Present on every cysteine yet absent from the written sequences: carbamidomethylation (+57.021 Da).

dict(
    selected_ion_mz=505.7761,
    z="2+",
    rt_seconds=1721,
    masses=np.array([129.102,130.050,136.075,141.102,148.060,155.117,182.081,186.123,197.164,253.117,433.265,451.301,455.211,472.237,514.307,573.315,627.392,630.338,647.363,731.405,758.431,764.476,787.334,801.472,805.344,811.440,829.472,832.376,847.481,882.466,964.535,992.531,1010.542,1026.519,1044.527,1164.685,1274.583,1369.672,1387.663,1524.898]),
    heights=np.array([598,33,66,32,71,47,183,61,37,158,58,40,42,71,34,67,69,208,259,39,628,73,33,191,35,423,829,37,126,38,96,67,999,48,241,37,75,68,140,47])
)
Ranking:
1. MLRATGKAY (99%)
Formula: C44H75N13O12S
Theoretical neutral mass: 1009.5379 Da
Explained intensity: 52%
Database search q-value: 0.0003
Stretches of unproven order: M1-T5
Assignments: 182.081 y1 +Y, 253.117 y2 +A, 573.315 b5, 630.338 b6 +G, 758.431 b7 +K, 829.472 b8 +A, 801.472 a8, 1010.542 parent, 136.075 imm Y

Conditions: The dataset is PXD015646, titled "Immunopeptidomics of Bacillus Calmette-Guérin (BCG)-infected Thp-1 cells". Conditions of this sample: organism: Homo sapiens infected with Mycobacterium bovis BCG; strain: THP-1; material: macrophage-like cells (PMA-differentiated); treatment: infection with BCG-GFP; extract: HLA class I-bound peptides (W6/32 immunoprecipitation); fraction: pooled odd HPLC fractions. Protease: none. Mass spectrometer: Orbitrap Fusion Lumos.